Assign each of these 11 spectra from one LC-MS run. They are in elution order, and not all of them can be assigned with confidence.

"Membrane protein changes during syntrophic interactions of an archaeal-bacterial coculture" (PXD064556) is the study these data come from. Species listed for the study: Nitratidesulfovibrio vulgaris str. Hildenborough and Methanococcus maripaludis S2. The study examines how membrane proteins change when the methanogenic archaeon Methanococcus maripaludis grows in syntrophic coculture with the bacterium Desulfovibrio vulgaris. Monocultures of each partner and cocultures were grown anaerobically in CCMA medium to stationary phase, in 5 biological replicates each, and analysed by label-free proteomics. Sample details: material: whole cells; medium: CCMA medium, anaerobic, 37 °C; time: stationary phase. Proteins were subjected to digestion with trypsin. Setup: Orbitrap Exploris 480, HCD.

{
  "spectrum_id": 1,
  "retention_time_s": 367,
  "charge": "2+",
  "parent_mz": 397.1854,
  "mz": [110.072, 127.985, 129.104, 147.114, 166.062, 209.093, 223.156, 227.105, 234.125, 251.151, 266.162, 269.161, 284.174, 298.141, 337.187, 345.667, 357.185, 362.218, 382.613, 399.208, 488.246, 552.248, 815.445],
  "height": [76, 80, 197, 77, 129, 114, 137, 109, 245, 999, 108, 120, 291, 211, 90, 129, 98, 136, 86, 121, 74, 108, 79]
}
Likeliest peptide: unassigned

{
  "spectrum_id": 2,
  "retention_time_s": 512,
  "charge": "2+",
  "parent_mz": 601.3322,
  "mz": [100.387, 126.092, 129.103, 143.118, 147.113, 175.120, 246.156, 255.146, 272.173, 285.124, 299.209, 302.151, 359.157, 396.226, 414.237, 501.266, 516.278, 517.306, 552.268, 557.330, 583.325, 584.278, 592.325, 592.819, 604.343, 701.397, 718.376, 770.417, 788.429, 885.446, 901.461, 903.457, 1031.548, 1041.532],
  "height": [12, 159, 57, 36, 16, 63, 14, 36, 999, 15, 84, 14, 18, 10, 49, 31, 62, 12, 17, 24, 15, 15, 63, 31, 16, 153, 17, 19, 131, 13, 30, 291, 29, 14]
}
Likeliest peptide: K(ac)KDSPSGTALR - 0.90
Peaks accounted for:
mz,ion
175.120,y(1) +R
517.306,y(5)
604.343,y(6) +S
701.397,y(7) +P
788.429,y(8) +S
903.457,y(9) +D
1031.548,y(10) +K
516.278,y(10)(2+)
299.209,b(2) +K(ac)K
414.237,b(3) +D
501.266,b(4) +S
770.417,y(8)-H2O
885.446,y(9)-H2O
396.226,b(3)-H2O
143.118,a(1)
592.325,parent-H2O(2+)
592.819,parent-NH3(2+)
126.092,immonium K(ac)-NH3

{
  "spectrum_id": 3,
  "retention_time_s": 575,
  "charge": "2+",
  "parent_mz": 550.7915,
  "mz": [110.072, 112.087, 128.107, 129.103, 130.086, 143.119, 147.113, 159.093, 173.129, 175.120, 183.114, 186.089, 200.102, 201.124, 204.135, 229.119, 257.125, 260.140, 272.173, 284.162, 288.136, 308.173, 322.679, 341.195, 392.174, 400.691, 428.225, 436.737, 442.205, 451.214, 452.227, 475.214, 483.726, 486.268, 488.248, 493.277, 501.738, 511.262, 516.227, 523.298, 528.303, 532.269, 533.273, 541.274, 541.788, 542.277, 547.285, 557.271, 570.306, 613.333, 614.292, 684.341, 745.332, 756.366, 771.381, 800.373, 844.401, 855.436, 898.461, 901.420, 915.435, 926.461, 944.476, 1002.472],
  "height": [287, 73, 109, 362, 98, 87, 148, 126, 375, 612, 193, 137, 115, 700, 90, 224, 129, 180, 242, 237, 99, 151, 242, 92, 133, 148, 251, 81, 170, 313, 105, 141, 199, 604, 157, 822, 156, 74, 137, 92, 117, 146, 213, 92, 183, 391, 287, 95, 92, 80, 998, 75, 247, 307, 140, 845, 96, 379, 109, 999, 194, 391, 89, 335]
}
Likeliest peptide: DIVERSPER - 0.75
Peaks accounted for:
mz,ion
175.120,y(1) +R
488.248,y(4) +SPE
322.679,y(5)(2+) +R
436.737,y(7)(2+) +VE
493.277,y(8)(2+) +I
229.119,b(2) +DI
613.333,b(5) +VER
926.461,b(8) +SPE
756.366,y(6)-NH3
855.436,y(7)-NH3
428.225,y(7)-NH3(2+)
201.124,a(2)
898.461,a(8)
541.788,parent-H2O(2+)
542.277,parent-NH3(2+)
112.087,immonium R-NH3
Probably co-isolated: VTTWGESHGK [z=2] - y(1) 147.113, y(2) 204.135, y(3) 341.195, y(5) 557.271, y(6) 614.292, y(7) 800.373, y(8) 901.420, y(9) 1002.472

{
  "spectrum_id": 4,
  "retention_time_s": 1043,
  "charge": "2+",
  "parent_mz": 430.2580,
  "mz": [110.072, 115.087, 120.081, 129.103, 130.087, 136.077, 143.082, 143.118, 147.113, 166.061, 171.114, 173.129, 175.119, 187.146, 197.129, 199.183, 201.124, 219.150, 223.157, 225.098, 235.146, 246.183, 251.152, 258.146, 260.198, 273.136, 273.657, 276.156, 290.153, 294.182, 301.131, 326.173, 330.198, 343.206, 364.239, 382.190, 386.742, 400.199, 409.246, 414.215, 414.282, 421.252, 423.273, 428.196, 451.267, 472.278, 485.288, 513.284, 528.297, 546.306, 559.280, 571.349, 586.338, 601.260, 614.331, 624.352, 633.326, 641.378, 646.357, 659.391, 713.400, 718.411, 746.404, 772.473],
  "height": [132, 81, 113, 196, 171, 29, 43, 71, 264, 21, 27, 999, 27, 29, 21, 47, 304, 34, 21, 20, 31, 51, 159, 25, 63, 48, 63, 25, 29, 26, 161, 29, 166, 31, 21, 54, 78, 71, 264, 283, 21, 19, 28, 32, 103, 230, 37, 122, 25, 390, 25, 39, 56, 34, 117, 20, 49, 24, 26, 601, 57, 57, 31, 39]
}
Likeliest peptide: ISREQVK - 0.25
Peaks accounted for:
mz,ion
147.113,y(1) +K
246.183,y(2) +V
659.391,y(5) +REQ
330.198,y(5)(2+)
201.124,b(2) +IS
614.331,b(5) +REQ
713.400,b(6) +V
129.103,y(1)-H2O
130.087,y(1)-NH3
641.378,y(5)-H2O
173.129,a(2)
586.338,a(5)
421.252,parent-H2O(2+)
414.215,internal REQ
513.284,internal REQV

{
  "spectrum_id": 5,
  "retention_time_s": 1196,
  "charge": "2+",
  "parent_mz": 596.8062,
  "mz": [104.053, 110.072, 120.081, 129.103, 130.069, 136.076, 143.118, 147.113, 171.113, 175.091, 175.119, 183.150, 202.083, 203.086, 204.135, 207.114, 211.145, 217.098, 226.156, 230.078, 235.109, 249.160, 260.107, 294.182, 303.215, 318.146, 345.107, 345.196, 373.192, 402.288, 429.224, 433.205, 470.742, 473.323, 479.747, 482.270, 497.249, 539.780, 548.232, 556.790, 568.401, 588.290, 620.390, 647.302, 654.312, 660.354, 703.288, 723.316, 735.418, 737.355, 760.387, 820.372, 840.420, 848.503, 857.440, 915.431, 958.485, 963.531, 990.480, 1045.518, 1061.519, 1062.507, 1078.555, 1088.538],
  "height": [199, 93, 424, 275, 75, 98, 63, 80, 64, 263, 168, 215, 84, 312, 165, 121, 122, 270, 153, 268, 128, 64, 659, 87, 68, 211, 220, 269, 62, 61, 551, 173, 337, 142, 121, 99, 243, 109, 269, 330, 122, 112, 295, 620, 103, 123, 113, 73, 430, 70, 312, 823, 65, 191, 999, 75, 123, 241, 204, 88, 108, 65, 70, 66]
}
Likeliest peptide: FSTPIVDNDGK - 0.90
Peaks accounted for:
mz,ion
147.113,y(1) +K
204.135,y(2) +G
548.232,y(5) +DND
647.302,y(6) +V
857.440,y(8) +PI
429.224,y(8)(2+)
958.485,y(9) +T
479.747,y(9)(2+)
1045.518,y(10) +S
235.109,b(2) +FS
433.205,b(4) +TP
760.387,b(7) +IVD
129.103,y(1)-H2O
840.420,y(8)-NH3
470.742,y(9)-H2O(2+)
217.098,b(2)-H2O
318.146,b(3)-H2O
207.114,a(2)
588.290,parent-NH3(2+)
345.107,internal DND
654.312,internal PIVDND
120.081,immonium F

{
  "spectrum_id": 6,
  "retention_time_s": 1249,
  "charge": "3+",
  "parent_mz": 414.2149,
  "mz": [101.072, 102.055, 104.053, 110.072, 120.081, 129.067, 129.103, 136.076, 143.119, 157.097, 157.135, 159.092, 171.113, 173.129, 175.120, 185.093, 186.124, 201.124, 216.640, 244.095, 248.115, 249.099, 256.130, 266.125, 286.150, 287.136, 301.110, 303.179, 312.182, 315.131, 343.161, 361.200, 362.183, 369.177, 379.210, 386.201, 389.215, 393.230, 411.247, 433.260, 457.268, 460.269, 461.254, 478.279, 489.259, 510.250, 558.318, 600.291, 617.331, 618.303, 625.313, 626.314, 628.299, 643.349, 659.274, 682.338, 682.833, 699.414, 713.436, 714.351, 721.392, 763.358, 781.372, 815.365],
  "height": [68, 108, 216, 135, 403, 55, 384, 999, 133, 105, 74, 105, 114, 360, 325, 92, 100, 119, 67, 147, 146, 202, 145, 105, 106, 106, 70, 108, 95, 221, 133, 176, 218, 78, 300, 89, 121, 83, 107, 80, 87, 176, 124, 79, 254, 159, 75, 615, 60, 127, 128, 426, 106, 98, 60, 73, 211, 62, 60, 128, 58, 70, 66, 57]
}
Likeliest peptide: LKGGDPYMFGR - 0.40
Peaks accounted for:
mz,ion
175.120,y(1) +R
379.210,y(3) +FG
510.250,y(4) +M
361.200,y(3)-H2O
362.183,y(3)-NH3
714.351,b(7)-NH3
104.053,immonium M
120.081,immonium F
136.076,immonium Y

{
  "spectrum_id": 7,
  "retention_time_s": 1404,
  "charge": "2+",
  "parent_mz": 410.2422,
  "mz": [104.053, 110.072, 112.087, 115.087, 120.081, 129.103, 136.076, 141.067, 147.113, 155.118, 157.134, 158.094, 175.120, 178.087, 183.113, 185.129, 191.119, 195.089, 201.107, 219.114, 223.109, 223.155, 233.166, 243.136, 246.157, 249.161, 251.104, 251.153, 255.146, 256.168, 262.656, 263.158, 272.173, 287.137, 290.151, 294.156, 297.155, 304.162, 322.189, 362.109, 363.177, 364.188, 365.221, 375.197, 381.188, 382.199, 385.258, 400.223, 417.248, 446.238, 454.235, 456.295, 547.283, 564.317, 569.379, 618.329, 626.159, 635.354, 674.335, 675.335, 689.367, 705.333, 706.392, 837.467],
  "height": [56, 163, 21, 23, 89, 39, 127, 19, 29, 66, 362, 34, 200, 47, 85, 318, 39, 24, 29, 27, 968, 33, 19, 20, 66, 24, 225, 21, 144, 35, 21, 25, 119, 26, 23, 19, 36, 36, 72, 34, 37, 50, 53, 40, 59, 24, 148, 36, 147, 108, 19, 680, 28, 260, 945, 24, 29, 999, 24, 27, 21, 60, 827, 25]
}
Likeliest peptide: IAAFLER - 0.95
Peaks accounted for:
mz,ion
175.120,y(1) +R
304.162,y(2) +E
417.248,y(3) +L
564.317,y(4) +F
635.354,y(5) +A
706.392,y(6) +A
185.129,b(2) +IA
256.168,b(3) +A
158.094,y(1)-NH3
287.137,y(2)-NH3
400.223,y(3)-NH3
618.329,y(5)-NH3
689.367,y(6)-NH3
157.134,a(2)
191.119,internal AF-CO
219.114,internal AF
243.136,internal LE
290.151,internal AAF
112.087,immonium R-NH3
120.081,immonium F

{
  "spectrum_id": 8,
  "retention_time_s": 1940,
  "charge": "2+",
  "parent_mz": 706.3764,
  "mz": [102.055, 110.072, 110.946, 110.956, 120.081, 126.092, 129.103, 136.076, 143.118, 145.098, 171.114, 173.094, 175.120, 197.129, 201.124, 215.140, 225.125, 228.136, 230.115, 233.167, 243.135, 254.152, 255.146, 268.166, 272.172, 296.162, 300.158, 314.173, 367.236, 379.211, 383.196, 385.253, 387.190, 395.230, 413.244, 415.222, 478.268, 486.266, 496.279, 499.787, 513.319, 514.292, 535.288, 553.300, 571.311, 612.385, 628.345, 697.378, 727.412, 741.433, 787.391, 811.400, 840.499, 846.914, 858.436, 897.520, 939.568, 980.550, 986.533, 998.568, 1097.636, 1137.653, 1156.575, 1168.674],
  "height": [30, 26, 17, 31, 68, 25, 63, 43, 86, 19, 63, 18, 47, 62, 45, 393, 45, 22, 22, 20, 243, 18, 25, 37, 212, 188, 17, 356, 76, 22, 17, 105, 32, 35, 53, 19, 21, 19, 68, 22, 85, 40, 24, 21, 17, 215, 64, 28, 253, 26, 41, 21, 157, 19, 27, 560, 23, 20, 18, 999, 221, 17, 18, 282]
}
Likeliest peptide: VRESLFSMLSSR - 0.30; or VDRHM(ox)RTNIPR picked at isotope +1 - 0.20
Another sequence also explains some of the peaks.
Peaks accounted for, taking the likeliest candidate:
mz,ion
175.120,y(1) +R
1156.575,y(10)
697.378,parent-H2O(2+)
102.055,immonium E
120.081,immonium F
Probably co-isolated: EIAVTGLDVQIPR [z=2] - b(2) 243.135, y(2) 272.172, b(3) 314.173, y(3) 385.253, b(6) 571.311, y(5) 612.385, y(6) 727.412, y(7) 840.499, y(8) 897.520, y(9) 998.568, y(10) 1097.636, y(11) 1168.674

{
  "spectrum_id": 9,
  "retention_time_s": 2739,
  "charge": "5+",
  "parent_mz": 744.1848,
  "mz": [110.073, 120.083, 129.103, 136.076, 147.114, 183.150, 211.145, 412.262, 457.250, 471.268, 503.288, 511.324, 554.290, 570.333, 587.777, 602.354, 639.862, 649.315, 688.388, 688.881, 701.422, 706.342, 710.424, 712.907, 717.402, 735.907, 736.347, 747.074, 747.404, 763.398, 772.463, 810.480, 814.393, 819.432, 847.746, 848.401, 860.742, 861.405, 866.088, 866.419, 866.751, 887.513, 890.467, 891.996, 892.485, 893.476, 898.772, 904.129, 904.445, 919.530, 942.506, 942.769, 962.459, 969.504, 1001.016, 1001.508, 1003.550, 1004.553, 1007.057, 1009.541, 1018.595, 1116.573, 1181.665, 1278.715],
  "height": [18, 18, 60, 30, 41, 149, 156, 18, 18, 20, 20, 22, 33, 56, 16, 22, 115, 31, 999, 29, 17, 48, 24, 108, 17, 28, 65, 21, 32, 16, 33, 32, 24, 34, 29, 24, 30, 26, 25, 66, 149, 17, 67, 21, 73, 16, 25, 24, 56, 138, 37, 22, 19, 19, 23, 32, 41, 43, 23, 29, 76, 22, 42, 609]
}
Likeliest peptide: unknown
Seems to contain ions of: LPPYVFAVVNELK [z=2] - y(1) 147.114, b(2) 211.145, b(5) 570.333, y(5) 602.354, y(6) 701.422, b(6) 717.402, y(8) 919.530, y(9) 1018.595, y(11) 1278.715

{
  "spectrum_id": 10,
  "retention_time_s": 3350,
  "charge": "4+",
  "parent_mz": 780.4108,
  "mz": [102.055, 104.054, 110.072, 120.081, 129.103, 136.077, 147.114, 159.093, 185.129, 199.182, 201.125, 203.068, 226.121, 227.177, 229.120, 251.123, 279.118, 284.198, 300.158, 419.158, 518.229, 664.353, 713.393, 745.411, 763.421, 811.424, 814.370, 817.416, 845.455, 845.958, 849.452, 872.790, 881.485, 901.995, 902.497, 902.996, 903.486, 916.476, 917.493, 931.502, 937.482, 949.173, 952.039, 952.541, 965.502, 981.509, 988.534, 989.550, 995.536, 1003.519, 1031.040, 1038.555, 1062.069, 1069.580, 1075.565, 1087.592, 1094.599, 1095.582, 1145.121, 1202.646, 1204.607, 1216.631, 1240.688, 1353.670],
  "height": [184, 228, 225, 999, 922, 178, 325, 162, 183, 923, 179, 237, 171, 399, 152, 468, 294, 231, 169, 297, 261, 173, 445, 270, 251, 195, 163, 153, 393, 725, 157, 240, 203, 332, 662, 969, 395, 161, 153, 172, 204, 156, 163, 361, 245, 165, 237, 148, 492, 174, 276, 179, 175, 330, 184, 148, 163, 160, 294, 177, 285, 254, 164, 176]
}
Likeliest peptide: unidentified

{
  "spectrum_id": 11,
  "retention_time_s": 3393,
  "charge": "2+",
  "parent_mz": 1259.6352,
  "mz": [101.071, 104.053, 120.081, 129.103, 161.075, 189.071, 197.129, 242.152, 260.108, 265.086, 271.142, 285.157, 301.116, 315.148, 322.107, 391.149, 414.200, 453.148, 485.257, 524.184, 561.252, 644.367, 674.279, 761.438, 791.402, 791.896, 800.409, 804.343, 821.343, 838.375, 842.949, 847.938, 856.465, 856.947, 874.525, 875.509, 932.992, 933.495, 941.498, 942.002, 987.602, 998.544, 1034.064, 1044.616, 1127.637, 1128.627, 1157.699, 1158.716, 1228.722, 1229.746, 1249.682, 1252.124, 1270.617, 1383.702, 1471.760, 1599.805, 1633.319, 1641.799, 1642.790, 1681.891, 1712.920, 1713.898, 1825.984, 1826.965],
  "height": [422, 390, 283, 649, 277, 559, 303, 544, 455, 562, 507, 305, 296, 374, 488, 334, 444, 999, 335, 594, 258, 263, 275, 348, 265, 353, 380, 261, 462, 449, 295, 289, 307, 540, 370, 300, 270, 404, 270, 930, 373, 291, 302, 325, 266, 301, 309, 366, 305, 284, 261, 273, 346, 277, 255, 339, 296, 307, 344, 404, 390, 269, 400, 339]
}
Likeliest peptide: no confident match